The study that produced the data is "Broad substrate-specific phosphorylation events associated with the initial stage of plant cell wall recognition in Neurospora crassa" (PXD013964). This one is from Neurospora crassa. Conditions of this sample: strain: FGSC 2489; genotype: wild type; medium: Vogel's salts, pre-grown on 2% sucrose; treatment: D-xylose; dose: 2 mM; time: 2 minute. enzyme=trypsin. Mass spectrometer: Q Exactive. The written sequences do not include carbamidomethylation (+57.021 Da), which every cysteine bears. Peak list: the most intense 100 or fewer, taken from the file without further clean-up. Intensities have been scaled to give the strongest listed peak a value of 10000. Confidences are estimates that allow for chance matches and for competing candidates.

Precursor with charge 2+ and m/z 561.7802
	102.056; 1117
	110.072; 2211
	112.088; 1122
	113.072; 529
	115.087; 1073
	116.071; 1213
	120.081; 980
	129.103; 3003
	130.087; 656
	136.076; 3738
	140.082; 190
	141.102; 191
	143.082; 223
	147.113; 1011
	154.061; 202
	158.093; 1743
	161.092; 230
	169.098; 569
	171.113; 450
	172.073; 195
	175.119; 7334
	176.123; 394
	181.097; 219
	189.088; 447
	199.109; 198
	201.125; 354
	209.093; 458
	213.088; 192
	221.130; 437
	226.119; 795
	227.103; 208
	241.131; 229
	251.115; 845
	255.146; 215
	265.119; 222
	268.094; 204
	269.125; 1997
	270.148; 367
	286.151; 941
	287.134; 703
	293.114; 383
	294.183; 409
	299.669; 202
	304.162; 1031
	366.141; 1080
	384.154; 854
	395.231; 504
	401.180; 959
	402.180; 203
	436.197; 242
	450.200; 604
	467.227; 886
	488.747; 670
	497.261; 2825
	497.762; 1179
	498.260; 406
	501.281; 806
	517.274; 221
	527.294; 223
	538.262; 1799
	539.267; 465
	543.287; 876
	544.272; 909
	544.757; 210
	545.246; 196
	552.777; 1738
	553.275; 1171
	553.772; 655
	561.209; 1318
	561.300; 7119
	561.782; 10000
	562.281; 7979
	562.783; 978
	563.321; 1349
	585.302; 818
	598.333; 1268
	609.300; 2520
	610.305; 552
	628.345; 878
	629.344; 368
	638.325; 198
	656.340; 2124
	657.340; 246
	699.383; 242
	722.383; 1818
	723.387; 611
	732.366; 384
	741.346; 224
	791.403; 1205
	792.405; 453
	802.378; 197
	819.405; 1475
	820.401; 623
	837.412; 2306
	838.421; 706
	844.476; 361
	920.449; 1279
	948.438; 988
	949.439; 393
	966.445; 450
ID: ERDLAAYER
Posterior probability: 0.99
Monoisotopic mass: 1121.5465 Da
Share of listed intensity explained: 68%
Cleavages seen: 8 of 8
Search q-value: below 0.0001
Neutral mass: 1121.546 Da
Order not shown by the fragments: none
Interpreted peaks: 175.119 y1 | 304.162 y2 | 467.227 y3 | 538.262 y4 | 609.300 y5 | 722.383 y6 | 837.412 y7 | 497.261 y8(2+) | 286.151 b2 | 401.180 b3 | 585.302 b5 | 656.340 b6 | 819.405 b7 | 948.438 b8 | 158.093 y1-NH3 | 287.134 y2-NH3 | 450.200 y3-NH3 | 488.747 y8-NH3(2+) | 269.125 b2-NH3 | 384.154 b3-NH3 | 638.325 b6-H2O | 802.378 b7-NH3 | 102.056 a1 | 628.345 a6 | 791.403 a7 | 920.449 a8 | 552.777 prec-H2O(2+) | 561.782 prec(2+) | 115.087 int AA-CO | 143.082 int AA | 265.119 int YE-CO | 293.114 int YE | 112.088 imm. R-NH3 | 136.076 imm. Y | 176.123 y1 isotope | 402.180 b3 isotope | 497.762 y8(2+) isotope | 498.260 y8(2+) 2nd isotope | 539.267 y4 isotope | 553.275 prec-H2O(2+) isotope | 553.772 prec-H2O(2+) 2nd isotope | 562.281 prec(2+) isotope | 562.783 prec(2+) 2nd isotope | 610.305 y5 isotope | 629.344 a6 isotope | 657.340 b6 isotope | 723.387 y6 isotope | 792.405 a7 isotope | 820.401 b7 isotope | 838.421 y7 isotope | 949.439 b8 isotope